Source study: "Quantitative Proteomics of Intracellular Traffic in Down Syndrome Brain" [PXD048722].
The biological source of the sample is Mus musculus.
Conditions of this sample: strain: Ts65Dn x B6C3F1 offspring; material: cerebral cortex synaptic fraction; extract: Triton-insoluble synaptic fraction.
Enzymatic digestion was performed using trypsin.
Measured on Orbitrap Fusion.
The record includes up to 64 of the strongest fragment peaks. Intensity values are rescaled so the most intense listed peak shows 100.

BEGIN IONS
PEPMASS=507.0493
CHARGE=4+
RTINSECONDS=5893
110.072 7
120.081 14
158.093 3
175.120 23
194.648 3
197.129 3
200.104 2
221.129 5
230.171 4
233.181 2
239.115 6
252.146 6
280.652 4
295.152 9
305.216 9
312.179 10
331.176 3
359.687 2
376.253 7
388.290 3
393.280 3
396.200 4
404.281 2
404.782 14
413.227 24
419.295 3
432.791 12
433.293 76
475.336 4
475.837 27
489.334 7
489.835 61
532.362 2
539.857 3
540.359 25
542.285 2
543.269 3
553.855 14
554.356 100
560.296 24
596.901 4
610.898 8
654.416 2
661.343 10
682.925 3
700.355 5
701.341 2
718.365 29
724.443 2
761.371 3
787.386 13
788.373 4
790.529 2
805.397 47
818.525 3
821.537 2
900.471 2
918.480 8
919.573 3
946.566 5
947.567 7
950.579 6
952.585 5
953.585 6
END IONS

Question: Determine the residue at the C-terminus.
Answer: R (arginine).

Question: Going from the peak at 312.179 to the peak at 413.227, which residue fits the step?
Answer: The distance between the peaks is 101.048, which fits the residue mass of threonine (T), 101.048.

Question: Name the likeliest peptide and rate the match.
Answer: (+304.21)-AK(+304.21)GLEISGTFTHR (0.99)

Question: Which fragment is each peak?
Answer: 175.120 -> y1, 312.179 -> y2, 413.227 -> y3, 560.296 -> y4, 280.652 -> y4²⁺, 661.343 -> y5, 331.176 -> y5²⁺, 718.365 -> y6, 359.687 -> y6²⁺, 805.397 -> y7, 918.480 -> y8, 376.253 -> b1, 404.782 -> b2²⁺, 433.293 -> b3²⁺, 489.835 -> b4²⁺, 554.356 -> b5²⁺, 610.898 -> b6²⁺, 654.416 -> b7²⁺, 682.925 -> b8²⁺, 158.093 -> y1-NH3, 295.152 -> y2-NH3, 396.200 -> y3-NH3, 542.285 -> y4-H2O, 543.269 -> y4-NH3, 700.355 -> y6-H2O, 701.341 -> y6-NH3, 787.386 -> y7-H2O, 788.373 -> y7-NH3, 900.471 -> y8-H2O, 724.443 -> b9-H2O²⁺, 239.115 -> internal TH, 110.072 -> immonium H, 120.081 -> immonium F, 305.216 -> whole tag

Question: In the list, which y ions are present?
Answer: y1, y2, y3, y4, y5, y6, y7 and y8.

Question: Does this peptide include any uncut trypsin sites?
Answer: Number missed: 1, directly after K2.

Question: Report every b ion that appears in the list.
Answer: b1, b2, b3, b4, b5, b6, b7 and b8.

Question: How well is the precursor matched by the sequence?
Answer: The calculated m/z comes out at 507.0489, for an error of +0.8 ppm.